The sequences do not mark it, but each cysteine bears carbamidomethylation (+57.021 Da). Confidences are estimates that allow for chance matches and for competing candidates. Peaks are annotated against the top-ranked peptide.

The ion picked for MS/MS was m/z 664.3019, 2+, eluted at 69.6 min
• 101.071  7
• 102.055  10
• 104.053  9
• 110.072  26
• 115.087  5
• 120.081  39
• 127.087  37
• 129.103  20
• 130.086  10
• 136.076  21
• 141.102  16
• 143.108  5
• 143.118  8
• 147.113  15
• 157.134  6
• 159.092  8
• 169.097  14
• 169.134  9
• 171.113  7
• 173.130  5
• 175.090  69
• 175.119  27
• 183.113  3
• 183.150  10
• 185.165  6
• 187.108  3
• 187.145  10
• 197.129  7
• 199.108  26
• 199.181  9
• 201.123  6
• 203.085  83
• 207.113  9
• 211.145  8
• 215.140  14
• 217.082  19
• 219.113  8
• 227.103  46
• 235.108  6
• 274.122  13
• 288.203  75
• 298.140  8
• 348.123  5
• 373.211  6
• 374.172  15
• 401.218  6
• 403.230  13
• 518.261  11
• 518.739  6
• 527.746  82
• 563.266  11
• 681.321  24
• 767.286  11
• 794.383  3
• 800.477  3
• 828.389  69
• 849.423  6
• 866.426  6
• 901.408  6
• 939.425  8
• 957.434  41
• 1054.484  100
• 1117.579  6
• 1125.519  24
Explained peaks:
102.055: immonium E
104.053: immonium M
120.081: immonium F
136.076: immonium Y
141.102: internal-AP-CO
169.097: internal-AP
175.090: a2
175.119: y1
199.108: internal-PE-CO
203.085: b2
227.103: internal-PE
274.122: b3
288.203: y2
298.140: internal-APE
374.172: internal-PEF
403.230: y3
518.261: y4
518.739: y8-H2O 2+
527.746: y8 2+
563.266: y9 2+
681.321: y5
767.286: internal-PEFYDD
828.389: y6
939.425: y7-H2O
957.434: y7
1054.484: y8
1125.519: y9
Putative IDs: {"AMAPEFYDDLR": "high"}
Elemental formula: C59H86N14O19S
Calculated mass: 1326.5914 Da
Mass error: -1.6 ppm
Explained intensity: 72%
Bond coverage: 9 of 10
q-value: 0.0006
Precursor neutral mass: 1326.589 Da
Residues the ladder does not order: A1-M2

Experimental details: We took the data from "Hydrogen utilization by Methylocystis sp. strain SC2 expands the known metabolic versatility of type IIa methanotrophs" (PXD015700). The origin of the sample is Methylocystis hydrogenophila. The sample: strain: SC2; material: cells. Enzyme used for proteolysis: trypsin. MS/MS acquired on Q Exactive.